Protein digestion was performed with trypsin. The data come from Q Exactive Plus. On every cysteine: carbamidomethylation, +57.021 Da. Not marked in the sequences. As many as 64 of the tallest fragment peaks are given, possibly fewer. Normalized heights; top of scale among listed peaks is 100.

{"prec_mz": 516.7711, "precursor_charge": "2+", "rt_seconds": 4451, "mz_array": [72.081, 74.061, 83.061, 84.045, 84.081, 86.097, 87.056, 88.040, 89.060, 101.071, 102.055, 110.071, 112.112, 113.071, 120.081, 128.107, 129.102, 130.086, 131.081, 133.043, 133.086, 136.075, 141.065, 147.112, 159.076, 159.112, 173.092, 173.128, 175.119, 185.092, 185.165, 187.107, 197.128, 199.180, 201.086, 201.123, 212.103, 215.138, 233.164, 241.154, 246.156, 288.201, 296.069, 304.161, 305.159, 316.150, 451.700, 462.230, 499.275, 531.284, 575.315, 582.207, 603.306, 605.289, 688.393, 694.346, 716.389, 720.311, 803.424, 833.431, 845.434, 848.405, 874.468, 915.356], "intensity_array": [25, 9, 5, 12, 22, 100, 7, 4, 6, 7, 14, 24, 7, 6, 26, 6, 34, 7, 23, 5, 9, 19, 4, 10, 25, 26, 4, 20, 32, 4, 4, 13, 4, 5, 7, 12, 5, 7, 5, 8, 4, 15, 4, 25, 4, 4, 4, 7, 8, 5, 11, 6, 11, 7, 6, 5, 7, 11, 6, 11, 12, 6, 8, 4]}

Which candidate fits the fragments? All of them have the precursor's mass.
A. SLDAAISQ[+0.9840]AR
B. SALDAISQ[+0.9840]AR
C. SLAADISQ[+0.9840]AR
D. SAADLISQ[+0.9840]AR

D, which is SAADLISQ[+0.9840]AR. Matched b and y fragment ions: 6 for A, 6 for B, 5 for C and 8 for D.

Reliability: 0.98
Interpreted peaks: 86.097 [immonium L/I] | 175.119 [y1] | 159.076 [b2] | 131.081 [a2] | 575.315 [y5] | 874.468 [y8] | 462.230 [y4] | 688.393 [y6] | 803.424 [y7] | 212.103 [b3-H2O] | 141.065 [b2-H2O] | 246.156 [y2] | 88.040 [immonium D]